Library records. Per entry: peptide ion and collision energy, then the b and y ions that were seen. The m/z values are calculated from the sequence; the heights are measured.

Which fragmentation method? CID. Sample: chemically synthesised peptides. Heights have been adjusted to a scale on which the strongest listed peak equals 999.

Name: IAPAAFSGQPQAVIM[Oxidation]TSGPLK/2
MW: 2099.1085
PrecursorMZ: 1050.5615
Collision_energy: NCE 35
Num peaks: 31
414.271 20 y(4)
424.255 20 b(5)
501.303 30 y(5)
571.324 80 b(6)
602.351 50 y(6)
658.356 40 b(7)
715.377 40 b(8)
749.386 100 y(7)
838.937 30 y(16)++
843.436 480 b(9)
862.470 160 y(8)
874.456 20 y(17)++
940.489 10 b(10)
958.501 999 y(19)++
961.539 80 y(9)
994.019 40 y(20)++
1032.576 100 y(10)
1068.547 20 b(11)
1139.584 60 b(12)
1160.634 20 y(11)
1238.653 100 b(13)
1257.687 919 y(12)
1351.737 70 b(14)
1385.746 60 y(13)
1442.767 140 y(14)
1498.772 40 b(15)
1529.799 150 y(15)
1599.820 20 b(16)
1676.868 60 y(16)
1686.852 20 b(17)
1747.905 20 y(17)

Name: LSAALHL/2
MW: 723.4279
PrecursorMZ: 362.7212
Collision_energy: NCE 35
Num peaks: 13
132.102 40 y(1)
201.123 450 b(2)
262.663 20 y(5)++
269.161 30 y(2)
272.160 20 b(3)
297.174 50 b(6)++
306.179 30 y(6)++
343.198 50 b(4)
382.245 80 y(3)
453.282 150 y(4)
524.319 999 y(5)
593.341 60 b(6)
611.351 310 y(6)

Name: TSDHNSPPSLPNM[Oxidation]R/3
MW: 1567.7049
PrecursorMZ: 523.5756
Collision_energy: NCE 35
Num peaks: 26
175.119 23 y(1)
267.129 272 y(4)++
323.671 79 y(5)++
367.187 23 y(6)++
370.154 34 b(7)++
415.713 45 y(7)++
418.680 91 b(8)++
436.197 34 y(3)
441.173 23 b(4)
462.196 114 b(9)++
464.239 284 y(8)++
507.755 68 y(9)++
518.738 34 b(10)++
533.250 999 y(4)
555.216 23 b(5)
624.286 34 b(12)++
642.248 136 b(6)
646.334 125 y(5)
690.820 23 y(12)++
697.804 23 b(13)++
733.366 79 y(6)
734.336 34 y(13)++
739.301 23 b(7)
830.419 68 y(7)
923.385 45 b(9)
1036.469 79 b(10)

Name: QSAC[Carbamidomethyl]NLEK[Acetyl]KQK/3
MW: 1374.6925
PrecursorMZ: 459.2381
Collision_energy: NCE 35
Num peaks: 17
147.113 40 y(1)
202.137 20 y(3)++
216.098 20 b(2)
275.171 60 y(2)
287.135 340 b(3)
351.711 200 y(5)++
403.266 40 y(3)
408.253 430 y(6)++
465.274 999 y(7)++
545.290 649 y(8)++
551.271 80 b(9)++
561.209 40 b(5)
573.372 110 y(4)
580.808 430 y(9)++
615.301 200 b(10)++
624.324 150 y(10)++
702.414 120 y(5)

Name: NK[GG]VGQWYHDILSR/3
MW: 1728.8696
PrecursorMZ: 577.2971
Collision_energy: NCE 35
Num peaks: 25
262.151 10 y(2)
357.188 250 b(2)
370.706 70 y(6)++
375.235 30 y(3)
452.238 40 y(7)++
456.257 160 b(3)
488.319 60 y(4)
513.278 20 b(4)
545.277 120 y(8)++
564.273 30 b(8)++
603.346 80 y(5)
609.307 50 y(9)++
621.786 20 b(9)++
637.817 689 y(10)++
641.337 20 b(5)
678.328 50 b(10)++
687.352 999 y(11)++
734.870 20 b(11)++
740.405 90 y(6)
778.386 20 b(12)++
808.421 40 y(12)++
827.416 30 b(6)
903.468 40 y(7)
990.479 10 b(7)
1089.548 10 y(8)

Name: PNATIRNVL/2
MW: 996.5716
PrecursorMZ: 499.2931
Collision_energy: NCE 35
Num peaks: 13
212.103 160 b(2)
283.140 100 b(3)
327.190 20 b(6)++
384.188 170 b(4)
433.746 999 b(8)++
450.767 20 y(8)++
614.398 110 y(5)
653.373 50 b(6)
715.446 180 y(6)
767.416 20 b(7)
786.483 260 y(7)
866.484 40 b(8)
900.526 80 y(8)